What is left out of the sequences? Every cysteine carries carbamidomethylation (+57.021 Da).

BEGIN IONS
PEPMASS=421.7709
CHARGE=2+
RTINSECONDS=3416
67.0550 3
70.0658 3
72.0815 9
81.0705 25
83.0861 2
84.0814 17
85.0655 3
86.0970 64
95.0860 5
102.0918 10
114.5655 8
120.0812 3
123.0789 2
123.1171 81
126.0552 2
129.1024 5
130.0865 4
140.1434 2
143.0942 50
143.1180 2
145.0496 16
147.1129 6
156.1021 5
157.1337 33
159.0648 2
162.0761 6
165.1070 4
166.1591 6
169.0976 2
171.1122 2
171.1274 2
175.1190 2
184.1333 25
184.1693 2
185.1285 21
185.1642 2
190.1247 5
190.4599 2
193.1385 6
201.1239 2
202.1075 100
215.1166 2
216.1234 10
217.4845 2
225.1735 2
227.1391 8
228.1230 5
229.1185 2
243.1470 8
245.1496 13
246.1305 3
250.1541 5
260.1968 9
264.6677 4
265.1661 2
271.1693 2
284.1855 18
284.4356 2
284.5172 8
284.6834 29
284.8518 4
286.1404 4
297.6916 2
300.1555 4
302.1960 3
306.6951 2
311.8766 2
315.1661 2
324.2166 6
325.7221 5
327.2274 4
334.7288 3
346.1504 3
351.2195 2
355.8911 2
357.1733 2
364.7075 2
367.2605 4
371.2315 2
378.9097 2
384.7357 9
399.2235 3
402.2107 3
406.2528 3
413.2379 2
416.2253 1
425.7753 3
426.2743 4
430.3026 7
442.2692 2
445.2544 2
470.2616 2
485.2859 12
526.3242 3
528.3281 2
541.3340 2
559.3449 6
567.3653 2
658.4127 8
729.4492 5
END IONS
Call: LAVEGLLK (almost certain)
Formula: C39H71N9O11; Theoretical neutral mass: 841.5273 Da; Share of listed intensity explained: 26%; Protein's organism: Ectocarpus siliculosus
Identified fragments:
72.0815	imm. V
84.0814	imm. K-NH3
86.0970	imm. L/I
129.1024	y1-H2O
130.0865	y1-NH3
147.1129	y1
157.1337	a2
185.1285	b2
260.1968	y2
271.1693	y5-H2O²⁺
286.1404	int VEG
300.1555	int AVE
399.2235	int VEGL
413.2379	b4
430.3026	y4
442.2692	a5
470.2616	b5
541.3340	y5-H2O
559.3449	y5
658.4127	y6
729.4492	y7

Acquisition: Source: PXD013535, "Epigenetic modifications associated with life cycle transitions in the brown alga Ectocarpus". The sample was taken from Ectocarpus siliculosus. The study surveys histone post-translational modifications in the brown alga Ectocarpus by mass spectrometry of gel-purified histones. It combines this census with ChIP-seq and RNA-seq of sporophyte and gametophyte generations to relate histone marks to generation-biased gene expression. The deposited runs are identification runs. Recorded for this sample: strain: Ec32; material: histones from isolated nuclei; extract: acid-extracted histones, SDS-PAGE gel band, protease digest. The peptides come from proteins digested with trypsin. Acquisition: HCD on Q Exactive HF-X.